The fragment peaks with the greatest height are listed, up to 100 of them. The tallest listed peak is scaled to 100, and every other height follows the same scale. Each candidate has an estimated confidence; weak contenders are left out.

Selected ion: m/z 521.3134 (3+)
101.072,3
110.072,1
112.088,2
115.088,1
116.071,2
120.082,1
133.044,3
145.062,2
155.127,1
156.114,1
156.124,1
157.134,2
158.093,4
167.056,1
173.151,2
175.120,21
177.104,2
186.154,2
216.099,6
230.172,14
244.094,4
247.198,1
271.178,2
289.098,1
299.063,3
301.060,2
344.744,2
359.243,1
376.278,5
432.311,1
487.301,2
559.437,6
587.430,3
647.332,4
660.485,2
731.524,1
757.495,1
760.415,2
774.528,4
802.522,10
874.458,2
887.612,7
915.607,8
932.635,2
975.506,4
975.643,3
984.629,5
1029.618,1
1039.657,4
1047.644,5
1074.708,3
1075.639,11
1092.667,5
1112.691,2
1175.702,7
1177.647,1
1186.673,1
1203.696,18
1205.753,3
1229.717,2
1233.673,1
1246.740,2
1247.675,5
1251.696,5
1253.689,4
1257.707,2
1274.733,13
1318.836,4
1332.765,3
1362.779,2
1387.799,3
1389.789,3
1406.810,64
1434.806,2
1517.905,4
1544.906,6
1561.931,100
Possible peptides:
  [TMT6plex]-K[TMT6plex]TNLC[Carbamidomethyl]QAIR | secure
Modified residues: a TMT 6/10/11-plex tag on the N-terminus, a TMT 6/10/11-plex tag on K1 and carbamidomethylation on C5; Precursor mass error: +0.5 ppm; Intensity explained: 59%; Protein match: S-(hydroxymethyl)glutathione dehydrogenase (adhC, Q0K1Y8); Taxon: Cupriavidus necator; Order not shown by the fragments: none
Assignments:
| m/z | ion |
|---|---|
| 175.120 | y1 |
| 359.243 | y3 |
| 487.301 | y4 |
| 647.332 | y5 |
| 760.415 | y6 |
| 874.458 | y7 |
| 975.506 | y8 |
| 587.430 | b1 |
| 344.744 | b2++ |
| 802.522 | b3 |
| 915.607 | b4 |
| 1075.639 | b5 |
| 1203.696 | b6 |
| 1274.733 | b7 |
| 158.093 | y1-NH3 |
| 271.178 | y2-NH3 |
| 1186.673 | b6-NH3 |
| 1257.707 | b7-NH3 |
| 559.437 | a1 |
| 660.485 | a2 |
| 774.528 | a3 |
| 887.612 | a4 |
| 1047.644 | a5 |
| 1175.702 | a6 |
| 1246.740 | a7 |
| 1561.931 | precursor |
| 101.072 | immonium Q |
| 112.088 | immonium R-NH3 |
| 133.044 | immonium C(cam) |
| 230.172 | intact tag |

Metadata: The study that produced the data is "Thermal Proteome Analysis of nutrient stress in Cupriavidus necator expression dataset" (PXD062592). The sample was sourced from Cupriavidus necator H16. The sample: strain: H16; material: cells. The protein sample was treated with trypsin for digestion. Instrument | Q Exactive. Peaks come from MaxQuant's processed lists, in which most multiply charged fragments are given as 1+.